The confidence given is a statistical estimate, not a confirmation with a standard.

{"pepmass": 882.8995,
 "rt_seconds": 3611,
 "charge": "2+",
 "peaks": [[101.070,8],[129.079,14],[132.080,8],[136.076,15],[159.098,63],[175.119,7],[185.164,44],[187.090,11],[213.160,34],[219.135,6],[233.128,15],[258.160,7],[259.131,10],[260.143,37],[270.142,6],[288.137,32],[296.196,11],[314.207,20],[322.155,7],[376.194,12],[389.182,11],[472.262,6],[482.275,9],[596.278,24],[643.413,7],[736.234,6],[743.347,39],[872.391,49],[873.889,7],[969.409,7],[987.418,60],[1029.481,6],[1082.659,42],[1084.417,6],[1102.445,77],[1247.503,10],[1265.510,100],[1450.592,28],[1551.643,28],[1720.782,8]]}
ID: LVTWYDN(deam)EFGYSNR (prob. 0.99)
Modifications: deamidation on N7
Formula: C81H109N19O26
Monoisotopic mass: 1763.7791 Da
Precursor error: +3.0 ppm
Matched intensity: 58%
Bond coverage: 10 of 13
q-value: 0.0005
Precursor neutral mass: 1763.784 Da
Order not shown by the fragments: L1-V2, G10-Y11, S12-N13
Annotation: {"136.076": "immonium Y", "175.119": "y1", "185.164": "a2", "213.160": "b2", "296.196": "b3-H2O", "314.207": "b3", "376.194": "y3", "482.275": "b4-H2O", "596.278": "y5", "743.347": "y6", "872.391": "y7", "873.889": "p-H2O++", "969.409": "y8-H2O", "987.418": "y8", "1102.445": "y9", "1247.503": "y10-H2O", "1265.510": "y10"}

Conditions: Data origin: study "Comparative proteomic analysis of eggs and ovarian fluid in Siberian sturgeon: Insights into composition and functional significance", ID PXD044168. The sample was sourced from Acipenser baerii. The proteins were cleaved with trypsin. Mass spectrometer used: Orbitrap Exploris 480.